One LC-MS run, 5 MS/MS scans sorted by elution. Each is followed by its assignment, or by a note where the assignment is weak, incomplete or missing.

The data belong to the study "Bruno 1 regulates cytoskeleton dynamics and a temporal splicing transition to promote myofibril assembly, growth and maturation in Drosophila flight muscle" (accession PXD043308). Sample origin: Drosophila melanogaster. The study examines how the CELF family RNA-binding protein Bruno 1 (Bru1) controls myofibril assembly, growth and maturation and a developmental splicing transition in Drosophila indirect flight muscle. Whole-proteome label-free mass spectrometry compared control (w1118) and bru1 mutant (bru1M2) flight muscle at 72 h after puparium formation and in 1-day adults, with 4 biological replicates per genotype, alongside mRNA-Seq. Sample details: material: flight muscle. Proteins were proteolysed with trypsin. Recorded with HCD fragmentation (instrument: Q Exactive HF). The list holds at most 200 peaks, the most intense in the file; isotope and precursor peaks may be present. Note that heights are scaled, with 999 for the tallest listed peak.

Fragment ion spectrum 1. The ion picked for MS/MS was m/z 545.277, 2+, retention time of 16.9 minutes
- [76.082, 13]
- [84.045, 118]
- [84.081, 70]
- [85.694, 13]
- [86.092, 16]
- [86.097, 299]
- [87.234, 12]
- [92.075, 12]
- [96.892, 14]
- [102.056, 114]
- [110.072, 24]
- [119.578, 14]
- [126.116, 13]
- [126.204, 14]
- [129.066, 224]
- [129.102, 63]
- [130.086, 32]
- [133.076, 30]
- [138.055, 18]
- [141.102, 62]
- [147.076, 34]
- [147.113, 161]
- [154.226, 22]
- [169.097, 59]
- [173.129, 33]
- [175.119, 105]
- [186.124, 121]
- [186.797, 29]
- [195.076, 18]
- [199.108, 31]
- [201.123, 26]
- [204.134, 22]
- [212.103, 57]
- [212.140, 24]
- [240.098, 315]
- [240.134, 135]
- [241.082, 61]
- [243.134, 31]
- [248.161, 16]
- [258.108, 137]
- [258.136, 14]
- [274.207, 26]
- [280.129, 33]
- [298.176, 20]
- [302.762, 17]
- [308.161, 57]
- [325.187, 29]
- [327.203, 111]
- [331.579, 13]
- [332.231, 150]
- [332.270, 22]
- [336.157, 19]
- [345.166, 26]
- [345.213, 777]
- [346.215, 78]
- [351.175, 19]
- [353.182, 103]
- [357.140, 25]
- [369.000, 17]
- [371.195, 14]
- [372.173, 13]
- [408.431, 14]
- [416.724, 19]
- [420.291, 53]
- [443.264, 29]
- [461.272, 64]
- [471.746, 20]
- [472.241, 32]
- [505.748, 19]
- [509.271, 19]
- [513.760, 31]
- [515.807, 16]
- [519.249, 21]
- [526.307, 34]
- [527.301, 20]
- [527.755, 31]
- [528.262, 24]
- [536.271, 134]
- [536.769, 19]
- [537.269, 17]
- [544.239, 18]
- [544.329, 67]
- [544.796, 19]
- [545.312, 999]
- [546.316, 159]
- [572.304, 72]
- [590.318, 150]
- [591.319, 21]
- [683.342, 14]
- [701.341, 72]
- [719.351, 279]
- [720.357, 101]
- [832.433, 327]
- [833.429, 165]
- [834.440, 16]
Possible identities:
1) EQLEEEK[Carbamidomethyl]K	75%
2) other	25%
Ion assignments: 147.113 [y1+]; 332.231 [y2+]; 461.272 [y3+]; 590.318 [y4+]; 719.351 [y5+]; 832.433 [y6+]; 416.724 [y6++]; 258.108 [b2+]; 371.195 [b3+]; 129.102 [y1-H2O+]; 130.086 [y1-NH3+]; 443.264 [y3-H2O+]; 572.304 [y4-H2O+]; 701.341 [y5-H2O+]; 351.175 [y5-H2O++]; 471.746 [y7-H2O++]; 472.241 [y7-NH3++]; 240.098 [b2-H2O+]; 241.082 [b2-NH3+]; 353.182 [b3-H2O+]; 102.056 [a1+]; 536.271 [parent-H2O++]; 243.134 [internal LE]; 84.045 [imm. E-H2O]; 84.081 [imm. K-NH3]; 86.097 [imm. L/I]; 536.769 [parent-H2O++ isotope]; 537.269 [parent-H2O++ 2nd isotope]; 591.319 [y4+ isotope]; 720.357 [y5+ isotope]; 833.429 [y6+ isotope]

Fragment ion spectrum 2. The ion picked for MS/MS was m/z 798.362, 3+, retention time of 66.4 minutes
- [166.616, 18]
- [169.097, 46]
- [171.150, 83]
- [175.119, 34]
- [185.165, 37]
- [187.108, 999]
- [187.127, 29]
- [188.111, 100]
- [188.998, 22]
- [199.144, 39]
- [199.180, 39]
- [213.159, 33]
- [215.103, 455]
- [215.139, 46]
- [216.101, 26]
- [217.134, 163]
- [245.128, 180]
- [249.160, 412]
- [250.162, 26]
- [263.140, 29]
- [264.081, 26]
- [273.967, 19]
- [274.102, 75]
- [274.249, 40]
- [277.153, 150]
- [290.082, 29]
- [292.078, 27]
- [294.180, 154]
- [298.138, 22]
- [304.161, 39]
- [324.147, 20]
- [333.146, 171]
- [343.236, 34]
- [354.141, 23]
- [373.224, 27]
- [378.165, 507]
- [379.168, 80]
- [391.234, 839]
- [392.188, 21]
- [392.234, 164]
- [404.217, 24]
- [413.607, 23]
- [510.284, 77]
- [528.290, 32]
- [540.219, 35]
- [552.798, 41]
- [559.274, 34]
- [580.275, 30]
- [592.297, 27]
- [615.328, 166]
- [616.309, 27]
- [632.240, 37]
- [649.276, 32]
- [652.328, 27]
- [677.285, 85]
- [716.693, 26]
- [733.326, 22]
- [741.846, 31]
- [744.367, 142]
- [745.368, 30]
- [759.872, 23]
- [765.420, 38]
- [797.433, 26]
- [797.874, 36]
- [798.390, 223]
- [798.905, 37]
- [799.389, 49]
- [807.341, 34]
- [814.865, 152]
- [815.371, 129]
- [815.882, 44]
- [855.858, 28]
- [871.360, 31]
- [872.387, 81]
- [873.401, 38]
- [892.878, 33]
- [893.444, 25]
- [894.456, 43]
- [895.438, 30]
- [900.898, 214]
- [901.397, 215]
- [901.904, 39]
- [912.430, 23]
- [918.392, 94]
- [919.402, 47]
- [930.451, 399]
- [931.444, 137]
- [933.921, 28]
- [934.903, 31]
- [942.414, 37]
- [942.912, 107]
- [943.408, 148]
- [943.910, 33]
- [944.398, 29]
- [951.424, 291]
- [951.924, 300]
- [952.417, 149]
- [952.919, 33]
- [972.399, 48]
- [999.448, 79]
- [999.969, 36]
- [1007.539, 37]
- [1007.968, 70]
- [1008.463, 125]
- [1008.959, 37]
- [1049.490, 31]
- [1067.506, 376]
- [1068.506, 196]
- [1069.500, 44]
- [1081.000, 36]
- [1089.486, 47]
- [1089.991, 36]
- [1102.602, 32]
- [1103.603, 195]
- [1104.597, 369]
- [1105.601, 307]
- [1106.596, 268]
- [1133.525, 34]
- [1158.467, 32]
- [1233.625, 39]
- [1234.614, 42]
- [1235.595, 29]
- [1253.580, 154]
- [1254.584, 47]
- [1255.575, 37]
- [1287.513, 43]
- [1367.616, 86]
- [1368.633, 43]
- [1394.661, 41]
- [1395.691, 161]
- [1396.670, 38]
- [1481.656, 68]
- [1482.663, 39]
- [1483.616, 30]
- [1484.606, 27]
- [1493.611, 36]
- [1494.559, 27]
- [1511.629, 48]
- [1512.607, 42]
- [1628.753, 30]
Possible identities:
1) DVYLTGDFNNWHWESHPFK as its M+1 isotope	99%
Ion assignments: 294.180 [y2+]; 391.234 [y3+]; 528.290 [y4+]; 615.328 [y5+]; 744.367 [y6+]; 930.451 [y7+]; 1067.506 [y8+]; 1253.580 [y9+]; 1367.616 [y10+]; 1481.656 [y11+]; 1628.753 [y12+]; 814.865 [y12++]; 872.387 [y13++]; 900.898 [y14++]; 951.424 [y15++]; 1007.968 [y16++]; 1089.486 [y17++]; 215.103 [b2+]; 378.165 [b3+]; 592.297 [b5+]; 277.153 [y2-NH3+]; 373.224 [y3-H2O+]; 510.284 [y4-H2O+]; 912.430 [y7-H2O+]; 1049.490 [y8-H2O+]; 1235.595 [y9-H2O+]; 942.414 [y15-H2O++]; 942.912 [y15-NH3++]; 999.448 [y16-NH3++]; 1081.000 [y17-NH3++]; 187.108 [a2+]; 215.139 [internal LT]; 217.134 [internal PF-CO]; 245.128 [internal PF]; 263.140 [internal VY]; 274.102 [internal TGD]; 324.147 [internal WH]; 354.141 [internal ESH]; 540.219 [internal HWES]; 188.111 [a2+ isotope]; 379.168 [b3+ isotope]; 392.234 [y3+ isotope]; 745.368 [y6+ isotope]; 815.371 [y12++ isotope]; 901.397 [y14++ isotope]; 901.904 [y14++ 2nd isotope]; 943.408 [y15-NH3++ isotope]; 943.910 [y15-NH3++ 2nd isotope]; 951.924 [y15++ isotope]; 1008.463 [y16++ isotope]; 1008.959 [y16++ 2nd isotope]; 1068.506 [y8+ isotope]; 1069.500 [y8+ 2nd isotope]; 1089.991 [y17++ isotope]; 1254.584 [y9+ isotope]; 1482.663 [y11+ isotope]

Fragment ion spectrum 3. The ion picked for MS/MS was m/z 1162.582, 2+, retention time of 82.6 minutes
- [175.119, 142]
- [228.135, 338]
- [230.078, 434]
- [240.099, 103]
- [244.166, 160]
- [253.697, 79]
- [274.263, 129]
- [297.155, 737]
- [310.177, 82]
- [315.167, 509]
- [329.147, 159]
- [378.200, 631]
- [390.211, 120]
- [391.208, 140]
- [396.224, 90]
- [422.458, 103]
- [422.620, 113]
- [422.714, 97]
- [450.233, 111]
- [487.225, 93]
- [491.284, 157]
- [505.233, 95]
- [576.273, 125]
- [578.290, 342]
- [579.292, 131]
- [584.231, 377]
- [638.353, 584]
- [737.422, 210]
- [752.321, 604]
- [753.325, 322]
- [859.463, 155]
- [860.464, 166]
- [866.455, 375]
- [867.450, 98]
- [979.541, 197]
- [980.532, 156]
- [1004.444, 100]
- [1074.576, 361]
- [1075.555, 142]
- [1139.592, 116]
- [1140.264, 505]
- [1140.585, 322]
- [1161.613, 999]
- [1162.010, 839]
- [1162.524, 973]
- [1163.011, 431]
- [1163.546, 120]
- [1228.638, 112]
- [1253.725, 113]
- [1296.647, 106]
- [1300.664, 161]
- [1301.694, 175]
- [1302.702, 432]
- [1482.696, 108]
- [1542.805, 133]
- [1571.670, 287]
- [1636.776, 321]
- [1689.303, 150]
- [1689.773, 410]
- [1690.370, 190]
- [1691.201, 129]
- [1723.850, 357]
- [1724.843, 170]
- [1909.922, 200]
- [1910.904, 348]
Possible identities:
1) INSVWSGDEDQLLEVFISGSK as its M+1 isotope	99%
Ion assignments: 378.200 [y4+]; 491.284 [y5+]; 638.353 [y6+]; 737.422 [y7+]; 979.541 [y9+]; 1723.850 [y16+]; 1909.922 [y17+]; 228.135 [b2+]; 315.167 [b3+]; 297.155 [b3-H2O+]; 396.224 [b4-H2O+]; 1724.843 [y16+ isotope]

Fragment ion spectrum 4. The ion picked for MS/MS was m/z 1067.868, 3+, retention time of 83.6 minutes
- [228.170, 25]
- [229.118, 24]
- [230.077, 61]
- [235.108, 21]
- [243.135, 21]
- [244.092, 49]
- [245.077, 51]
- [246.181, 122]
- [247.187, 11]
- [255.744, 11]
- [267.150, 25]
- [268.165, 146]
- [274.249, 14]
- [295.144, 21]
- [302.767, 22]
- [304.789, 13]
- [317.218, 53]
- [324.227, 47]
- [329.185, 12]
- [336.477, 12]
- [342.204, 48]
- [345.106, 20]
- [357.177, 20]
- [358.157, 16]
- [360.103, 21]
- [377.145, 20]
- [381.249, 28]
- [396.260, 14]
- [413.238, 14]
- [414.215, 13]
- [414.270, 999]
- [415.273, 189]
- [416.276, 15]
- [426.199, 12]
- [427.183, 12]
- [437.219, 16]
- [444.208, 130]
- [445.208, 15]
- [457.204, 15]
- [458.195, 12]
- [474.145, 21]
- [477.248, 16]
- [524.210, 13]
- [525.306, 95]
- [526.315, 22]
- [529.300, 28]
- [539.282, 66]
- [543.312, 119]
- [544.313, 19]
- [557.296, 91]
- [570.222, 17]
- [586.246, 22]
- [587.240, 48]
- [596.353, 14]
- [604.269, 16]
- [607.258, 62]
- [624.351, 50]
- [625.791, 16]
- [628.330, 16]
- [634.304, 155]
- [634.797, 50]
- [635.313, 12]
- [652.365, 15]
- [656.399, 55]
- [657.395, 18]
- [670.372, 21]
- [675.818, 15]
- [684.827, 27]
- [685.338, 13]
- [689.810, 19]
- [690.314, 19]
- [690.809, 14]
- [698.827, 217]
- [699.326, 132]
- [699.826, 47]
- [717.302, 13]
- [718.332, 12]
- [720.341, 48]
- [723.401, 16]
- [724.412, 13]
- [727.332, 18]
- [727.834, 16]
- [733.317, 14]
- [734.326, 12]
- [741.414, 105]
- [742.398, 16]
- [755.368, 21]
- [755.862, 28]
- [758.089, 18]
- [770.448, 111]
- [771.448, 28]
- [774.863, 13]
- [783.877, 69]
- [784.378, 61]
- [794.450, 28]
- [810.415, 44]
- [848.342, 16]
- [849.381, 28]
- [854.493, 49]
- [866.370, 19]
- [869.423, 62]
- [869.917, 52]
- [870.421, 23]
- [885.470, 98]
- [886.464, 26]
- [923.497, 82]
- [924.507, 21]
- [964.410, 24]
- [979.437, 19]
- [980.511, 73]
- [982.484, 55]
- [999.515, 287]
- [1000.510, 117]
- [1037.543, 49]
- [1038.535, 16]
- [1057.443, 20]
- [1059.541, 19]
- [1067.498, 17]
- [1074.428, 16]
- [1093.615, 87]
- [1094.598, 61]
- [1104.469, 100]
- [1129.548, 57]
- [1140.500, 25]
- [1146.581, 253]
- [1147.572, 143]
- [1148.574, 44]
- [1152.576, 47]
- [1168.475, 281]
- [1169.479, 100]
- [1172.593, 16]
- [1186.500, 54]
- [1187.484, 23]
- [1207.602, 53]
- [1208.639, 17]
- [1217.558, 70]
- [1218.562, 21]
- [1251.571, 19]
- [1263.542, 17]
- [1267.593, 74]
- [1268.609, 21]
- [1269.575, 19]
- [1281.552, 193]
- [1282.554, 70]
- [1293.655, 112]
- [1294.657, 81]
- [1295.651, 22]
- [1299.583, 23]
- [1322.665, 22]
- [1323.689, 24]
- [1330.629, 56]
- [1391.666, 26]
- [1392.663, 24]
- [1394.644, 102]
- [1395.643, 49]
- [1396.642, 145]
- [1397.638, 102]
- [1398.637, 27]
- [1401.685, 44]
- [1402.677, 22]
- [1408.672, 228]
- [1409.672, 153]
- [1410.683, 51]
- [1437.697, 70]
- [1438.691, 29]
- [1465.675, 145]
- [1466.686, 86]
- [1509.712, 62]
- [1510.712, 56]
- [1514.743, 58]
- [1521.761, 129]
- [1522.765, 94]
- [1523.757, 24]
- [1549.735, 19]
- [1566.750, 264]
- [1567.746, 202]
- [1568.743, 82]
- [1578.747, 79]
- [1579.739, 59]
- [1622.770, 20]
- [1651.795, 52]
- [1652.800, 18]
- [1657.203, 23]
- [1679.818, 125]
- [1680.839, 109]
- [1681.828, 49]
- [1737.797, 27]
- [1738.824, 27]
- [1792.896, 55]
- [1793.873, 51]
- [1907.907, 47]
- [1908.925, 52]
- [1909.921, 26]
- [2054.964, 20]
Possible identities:
1) GIPILYHGEINDDEILDFFNDNLEPAVK as its M+1 isotope	98%
Ion assignments: 246.181 [y2+]; 317.218 [y3+]; 414.270 [y4+]; 543.312 [y5+]; 656.399 [y6+]; 770.448 [y7+]; 885.470 [y8+]; 999.515 [y9+]; 1146.581 [y10+]; 1293.655 [y11+]; 1408.672 [y12+]; 1521.761 [y13+]; 268.165 [b3+]; 381.249 [b4+]; 794.450 [b7+]; 980.511 [b9+]; 1093.615 [b10+]; 1322.665 [b12+]; 1437.697 [b13+]; 1566.750 [b14+]; 783.877 [b14++]; 1679.818 [b15+]; 1792.896 [b16+]; 1907.907 [b17+]; 2054.964 [b18+]; 228.170 [y2-H2O+]; 396.260 [y4-H2O+]; 525.306 [y5-H2O+]; 982.484 [y9-NH3+]; 1129.548 [y10-NH3+]; 1391.666 [y12-NH3+]; 1401.685 [y24-H2O++]; 1549.735 [b14-NH3+]; 774.863 [b14-H2O++]; 229.118 [internal LD]; 230.077 [internal ND]; 243.135 [internal EI]; 245.077 [internal DE]; 267.150 [internal FF-CO]; 295.144 [internal FF]; 324.227 [internal IPI]; 342.204 [internal ILD]; 345.106 [internal NDD]; 357.177 [internal EIN]; 360.103 [internal DDE]; 377.145 [internal FND]; 414.215 [internal LYH]; 457.204 [internal NDNL]; 474.145 [internal NDDE]; 524.210 [internal DFFN]; 624.351 [internal PILYH]; 247.187 [y2+ isotope]; 415.273 [y4+ isotope]; 416.276 [y4+ 2nd isotope]; 544.313 [y5+ isotope]; 771.448 [y7+ isotope]; 784.378 [b14++ isotope]; 1000.510 [y9+ isotope]; 1294.657 [y11+ isotope]; 1295.651 [y11+ 2nd isotope]; 1392.663 [y12-NH3+ isotope]; 1409.672 [y12+ isotope]; 1410.683 [y12+ 2nd isotope]; 1438.691 [b13+ isotope]; 1522.765 [y13+ isotope]; 1523.757 [y13+ 2nd isotope]; 1567.746 [b14+ isotope]; 1568.743 [b14+ 2nd isotope]; 1908.925 [b17+ isotope]; 1909.921 [b17+ 2nd isotope]

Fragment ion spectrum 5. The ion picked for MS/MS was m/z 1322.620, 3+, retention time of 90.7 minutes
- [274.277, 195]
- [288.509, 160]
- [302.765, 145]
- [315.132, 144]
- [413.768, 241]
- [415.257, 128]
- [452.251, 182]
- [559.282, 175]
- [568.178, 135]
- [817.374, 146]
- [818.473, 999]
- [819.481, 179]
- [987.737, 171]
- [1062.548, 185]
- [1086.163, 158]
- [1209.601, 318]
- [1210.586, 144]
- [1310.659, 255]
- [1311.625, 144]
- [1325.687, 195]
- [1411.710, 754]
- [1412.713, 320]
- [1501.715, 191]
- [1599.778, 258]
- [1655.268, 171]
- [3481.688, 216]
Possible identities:
1) ISYGQGEHSELADLVM[Oxidation]SIDYETVTTFEDPYLNAIK as its M+1 isotope	40%
2) ISYGQ[Deamidated]GEHSELADLVM[Oxidation]SIDYETVTTFEDPYLNAIK	15%
3) other	45%
Ion assignments, assuming the first: 818.473 [y7+]; 1062.548 [y9+]; 1209.601 [y10+]; 1310.659 [y11+]; 1411.710 [y12+]; 1599.778 [b15+]; 819.481 [y7+ isotope]; 1412.713 [y12+ isotope]